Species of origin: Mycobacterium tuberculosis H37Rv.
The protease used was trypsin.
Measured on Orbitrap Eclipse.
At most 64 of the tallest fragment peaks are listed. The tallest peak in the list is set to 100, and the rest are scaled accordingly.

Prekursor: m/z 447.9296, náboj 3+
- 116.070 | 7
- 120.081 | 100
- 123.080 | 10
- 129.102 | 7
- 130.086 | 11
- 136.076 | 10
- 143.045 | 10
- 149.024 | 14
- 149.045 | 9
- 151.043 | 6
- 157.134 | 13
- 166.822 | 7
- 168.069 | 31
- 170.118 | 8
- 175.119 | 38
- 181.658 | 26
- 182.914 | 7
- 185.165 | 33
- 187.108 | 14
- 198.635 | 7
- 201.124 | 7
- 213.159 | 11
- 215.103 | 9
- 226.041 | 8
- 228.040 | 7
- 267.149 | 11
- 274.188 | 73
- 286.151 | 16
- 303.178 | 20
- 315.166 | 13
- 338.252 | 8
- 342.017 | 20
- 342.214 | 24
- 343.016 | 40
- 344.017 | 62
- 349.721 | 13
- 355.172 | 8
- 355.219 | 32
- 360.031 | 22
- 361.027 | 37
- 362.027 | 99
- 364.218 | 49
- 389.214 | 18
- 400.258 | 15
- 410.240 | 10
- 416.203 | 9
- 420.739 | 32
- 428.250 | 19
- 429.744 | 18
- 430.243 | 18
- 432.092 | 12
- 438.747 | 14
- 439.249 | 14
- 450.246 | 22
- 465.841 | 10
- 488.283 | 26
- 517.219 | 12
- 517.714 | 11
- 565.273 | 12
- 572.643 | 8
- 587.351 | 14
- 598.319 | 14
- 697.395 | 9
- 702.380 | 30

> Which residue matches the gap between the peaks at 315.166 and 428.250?
A difference of 113.084 is observed; it matches leucine or isoleucine (L/I), residue mass 113.084.

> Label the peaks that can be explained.
ion	m/z
y1 +R	175.119
y2 +V	274.188
y3 +D	389.214
y4 +V	488.283
y5 +V	587.351
y6 +D	702.380
b4	315.166
b5 +L	428.250
b5-H2O	410.240
a5	400.258

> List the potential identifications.
IGSGLLVDVVDVR 99%

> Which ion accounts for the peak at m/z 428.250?
m/z: 428.250 | Ion: b5 | Description: the first 5 residues (IGSGL), charge 1+

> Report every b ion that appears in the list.
b4 and b5.